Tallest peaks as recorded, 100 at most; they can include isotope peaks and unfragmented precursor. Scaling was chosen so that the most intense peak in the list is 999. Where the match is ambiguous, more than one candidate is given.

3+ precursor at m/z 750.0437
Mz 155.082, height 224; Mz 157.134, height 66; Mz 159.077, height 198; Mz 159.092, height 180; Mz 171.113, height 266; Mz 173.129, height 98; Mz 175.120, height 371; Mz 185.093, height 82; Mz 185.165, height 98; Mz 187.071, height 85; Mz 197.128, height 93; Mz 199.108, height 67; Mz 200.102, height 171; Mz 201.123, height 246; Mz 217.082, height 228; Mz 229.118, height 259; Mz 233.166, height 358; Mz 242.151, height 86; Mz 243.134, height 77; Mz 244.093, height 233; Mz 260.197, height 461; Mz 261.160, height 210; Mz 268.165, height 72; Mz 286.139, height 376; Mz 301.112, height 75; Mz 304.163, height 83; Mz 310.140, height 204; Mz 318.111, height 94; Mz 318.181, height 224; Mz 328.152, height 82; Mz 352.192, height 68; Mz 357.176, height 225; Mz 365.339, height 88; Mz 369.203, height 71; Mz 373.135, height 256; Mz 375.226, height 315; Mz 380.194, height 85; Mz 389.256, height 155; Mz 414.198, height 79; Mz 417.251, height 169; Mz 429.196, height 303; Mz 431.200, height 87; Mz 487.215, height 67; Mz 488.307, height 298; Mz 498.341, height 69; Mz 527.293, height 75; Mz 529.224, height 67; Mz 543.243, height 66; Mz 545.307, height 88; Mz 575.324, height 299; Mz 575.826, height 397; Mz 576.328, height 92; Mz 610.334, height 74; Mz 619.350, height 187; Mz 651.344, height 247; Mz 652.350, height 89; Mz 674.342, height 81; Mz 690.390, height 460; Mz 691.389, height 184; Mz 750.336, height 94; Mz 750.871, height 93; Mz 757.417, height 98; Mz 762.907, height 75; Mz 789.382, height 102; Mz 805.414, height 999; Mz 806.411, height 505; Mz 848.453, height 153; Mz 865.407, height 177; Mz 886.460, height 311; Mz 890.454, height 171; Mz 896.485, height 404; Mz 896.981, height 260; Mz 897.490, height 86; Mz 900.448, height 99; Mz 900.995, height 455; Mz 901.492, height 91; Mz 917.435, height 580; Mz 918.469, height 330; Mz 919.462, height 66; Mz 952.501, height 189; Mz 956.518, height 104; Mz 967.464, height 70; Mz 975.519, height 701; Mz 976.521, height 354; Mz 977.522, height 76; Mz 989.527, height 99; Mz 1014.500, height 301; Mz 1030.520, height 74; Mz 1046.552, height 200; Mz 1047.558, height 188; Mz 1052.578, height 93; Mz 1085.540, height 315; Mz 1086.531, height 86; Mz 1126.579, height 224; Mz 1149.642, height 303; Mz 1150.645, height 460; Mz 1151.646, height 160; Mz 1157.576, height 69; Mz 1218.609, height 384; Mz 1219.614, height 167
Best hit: LFGVQDEQIGDAGLDAMLDLK, 99%
Mods: none
Molecular formula: C98H158N24O34S
Error: -0.0 ppm
Intensity explained: 45%
Cleavages seen: 15 of 20
Species: Myxococcus xanthus
Measured neutral mass: 2247.109 Da
Stretches of unproven order: L1-F2, D6-E7, G10-D11, G13-L14, L20-K21
What each peak is:
m/z 805.41: y7
m/z 975.52: y9
m/z 917.44: b8
m/z 806.41: y7 isotope
m/z 260.20: y2
m/z 690.39: y6
m/z 1218.61: y12
m/z 286.14: internal-IGD
m/z 233.17: a2
m/z 976.52: y9 isotope
m/z 375.23: y3
m/z 488.31: y4
m/z 373.14: internal-QDE
m/z 244.09: internal-GDA
m/z 357.18: internal-IGDA
m/z 318.18: b3
m/z 261.16: b2
m/z 1046.55: y10
m/z 1047.56: y10 isotope
m/z 619.35: y5
m/z 691.39: y6 isotope
m/z 417.25: b4
m/z 1219.61: y12 isotope
m/z 389.26: a4
m/z 789.38: b7
m/z 318.11: internal-DAM
m/z 545.31: b5
m/z 431.20: internal-LDAM
m/z 242.15: internal-AGL
m/z 414.20: internal-QIGD
m/z 977.52: y9 2nd isotope
m/z 527.29: b5-H2O
m/z 301.11: internal-GDAG
m/z 1030.52: b9

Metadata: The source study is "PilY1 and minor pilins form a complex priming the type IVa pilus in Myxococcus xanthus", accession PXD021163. The biological material was derived from Myxococcus xanthus DK 1622. Sample details: strain: DK1622 derivative. Cleavage enzyme: trypsin. Acquisition instrument: Q Exactive.